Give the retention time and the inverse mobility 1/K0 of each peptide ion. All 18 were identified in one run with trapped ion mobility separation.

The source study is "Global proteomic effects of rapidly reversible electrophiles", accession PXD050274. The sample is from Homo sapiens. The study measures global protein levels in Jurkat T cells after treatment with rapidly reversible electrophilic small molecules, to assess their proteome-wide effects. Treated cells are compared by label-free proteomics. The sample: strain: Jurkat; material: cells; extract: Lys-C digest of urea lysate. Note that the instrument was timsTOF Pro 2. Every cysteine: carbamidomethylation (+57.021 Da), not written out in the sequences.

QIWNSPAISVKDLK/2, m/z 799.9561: 33.1 min, 1/K0 1.090
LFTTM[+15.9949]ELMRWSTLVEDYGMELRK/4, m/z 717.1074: 50.0 min, 1/K0 0.906
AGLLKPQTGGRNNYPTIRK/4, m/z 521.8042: 21.0 min, 1/K0 0.836
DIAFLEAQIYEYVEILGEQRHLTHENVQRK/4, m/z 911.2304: 49.6 min, 1/K0 1.073
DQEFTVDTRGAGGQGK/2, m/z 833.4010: 21.5 min, 1/K0 1.091
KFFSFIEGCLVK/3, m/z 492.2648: 39.0 min, 1/K0 0.775
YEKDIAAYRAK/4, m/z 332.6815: 17.5 min, 1/K0 0.711
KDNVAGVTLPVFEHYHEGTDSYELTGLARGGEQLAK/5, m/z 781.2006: 36.4 min, 1/K0 1.048
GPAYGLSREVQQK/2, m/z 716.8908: 24.0 min, 1/K0 1.025
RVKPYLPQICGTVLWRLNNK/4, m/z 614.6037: 35.2 min, 1/K0 0.902
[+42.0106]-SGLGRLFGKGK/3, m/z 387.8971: 30.6 min, 1/K0 0.708
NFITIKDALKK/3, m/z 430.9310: 27.6 min, 1/K0 0.714
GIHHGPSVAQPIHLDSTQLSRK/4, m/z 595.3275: 22.9 min, 1/K0 0.890
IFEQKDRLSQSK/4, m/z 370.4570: 17.6 min, 1/K0 0.725
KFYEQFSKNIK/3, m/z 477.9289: 23.4 min, 1/K0 0.792
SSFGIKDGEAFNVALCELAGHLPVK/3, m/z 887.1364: 46.0 min, 1/K0 1.131
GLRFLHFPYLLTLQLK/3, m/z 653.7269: 45.5 min, 1/K0 0.869
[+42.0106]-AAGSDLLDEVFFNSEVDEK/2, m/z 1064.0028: 53.7 min, 1/K0 1.259